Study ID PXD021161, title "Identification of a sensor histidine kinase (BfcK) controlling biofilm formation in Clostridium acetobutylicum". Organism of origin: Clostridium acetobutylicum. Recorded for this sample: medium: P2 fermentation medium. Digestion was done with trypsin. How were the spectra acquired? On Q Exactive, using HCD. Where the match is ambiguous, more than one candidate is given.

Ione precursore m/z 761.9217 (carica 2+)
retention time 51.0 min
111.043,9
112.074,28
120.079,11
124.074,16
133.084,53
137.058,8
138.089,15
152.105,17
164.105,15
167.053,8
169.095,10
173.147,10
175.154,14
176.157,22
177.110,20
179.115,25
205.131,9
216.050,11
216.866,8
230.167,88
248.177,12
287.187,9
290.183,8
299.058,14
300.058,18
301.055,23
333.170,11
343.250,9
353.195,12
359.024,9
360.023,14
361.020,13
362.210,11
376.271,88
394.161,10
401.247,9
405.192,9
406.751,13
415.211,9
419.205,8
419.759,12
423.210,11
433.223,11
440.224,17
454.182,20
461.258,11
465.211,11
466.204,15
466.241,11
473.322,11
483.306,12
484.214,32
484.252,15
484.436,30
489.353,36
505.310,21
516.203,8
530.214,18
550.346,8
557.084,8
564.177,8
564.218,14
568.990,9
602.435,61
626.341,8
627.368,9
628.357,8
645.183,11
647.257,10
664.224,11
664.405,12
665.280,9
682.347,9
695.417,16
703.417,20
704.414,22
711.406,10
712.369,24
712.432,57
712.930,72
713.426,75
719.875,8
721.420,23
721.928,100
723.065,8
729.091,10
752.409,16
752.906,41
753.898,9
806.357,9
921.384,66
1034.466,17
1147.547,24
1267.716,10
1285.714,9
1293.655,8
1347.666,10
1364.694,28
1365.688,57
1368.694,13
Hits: {"(+229.16)-GY(+79.97)YLDLLK(+229.16)": "fairly high, 95%"}
Molecular formula: C64[13C]8H114N11[15N]2O20P
Monoisotopic mass: 1521.8250 Da
Mass error: +2.5 ppm
Source protein: Aminotransferase (CA_C0014, Q97N24)
Residues: 215-222
Organism: Clostridium acetobutylicum
Neutral mass: 1521.829 Da
Order not shown by the fragments: Y3-L4
Fragment matches: 376.271 y1, 230.167 whole tag, 921.384 b5, 602.435 y3, 752.906 prec-H2O++, 489.353 y2, 1147.547 b7, 530.214 b2, 1034.466 b6, 665.280 a3, 806.357 b4, 287.187 b1